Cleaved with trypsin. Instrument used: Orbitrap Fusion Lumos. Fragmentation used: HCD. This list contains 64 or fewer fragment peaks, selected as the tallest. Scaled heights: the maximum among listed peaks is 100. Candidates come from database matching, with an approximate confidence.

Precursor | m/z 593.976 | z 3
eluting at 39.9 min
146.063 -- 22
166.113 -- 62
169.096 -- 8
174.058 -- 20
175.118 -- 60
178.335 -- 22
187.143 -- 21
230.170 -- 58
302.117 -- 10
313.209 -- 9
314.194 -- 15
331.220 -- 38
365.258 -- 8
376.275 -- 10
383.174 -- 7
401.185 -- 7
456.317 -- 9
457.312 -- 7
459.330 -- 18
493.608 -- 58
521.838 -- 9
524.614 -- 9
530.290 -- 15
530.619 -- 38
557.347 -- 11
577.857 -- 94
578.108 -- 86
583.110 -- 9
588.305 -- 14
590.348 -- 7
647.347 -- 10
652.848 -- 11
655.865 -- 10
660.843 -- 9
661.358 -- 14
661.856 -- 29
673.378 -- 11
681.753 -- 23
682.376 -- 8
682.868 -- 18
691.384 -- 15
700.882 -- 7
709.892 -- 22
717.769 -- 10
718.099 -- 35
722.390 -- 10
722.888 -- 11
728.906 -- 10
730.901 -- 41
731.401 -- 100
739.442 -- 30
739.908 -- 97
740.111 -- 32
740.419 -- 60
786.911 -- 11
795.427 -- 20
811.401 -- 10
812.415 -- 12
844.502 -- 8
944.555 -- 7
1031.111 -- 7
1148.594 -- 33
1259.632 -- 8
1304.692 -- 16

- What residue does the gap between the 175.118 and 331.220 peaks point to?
  The separation is 156.102, consistent with arginine (R) at residue mass 156.101.

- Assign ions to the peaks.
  {"y1 +R": 175.118, "y2 +R": 331.220, "y2^2+": 166.113, "y8^2+": 655.865, "y9^2+ +A": 691.384, "y10^2+ +P": 739.908, "y10^3+": 493.608, "b1 +[+42.0106]-M": 174.058, "b2 +Q": 302.117, "y2-H2O": 313.209, "y2-NH3": 314.194, "y8-NH3^2+": 647.347, "y9-H2O^2+": 682.376, "y9-NH3^2+": 682.868, "y10-H2O^2+": 730.901, "y10-NH3^2+": 731.401, "y11-NH3^2+": 795.427, "a1": 146.063, "precursor-NH3^3+": 588.305, "tag ion": 230.170}

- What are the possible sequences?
  [+42.0106]-MQPASAK[+229.1629]WYDRR
ID confidence: near certain, 99%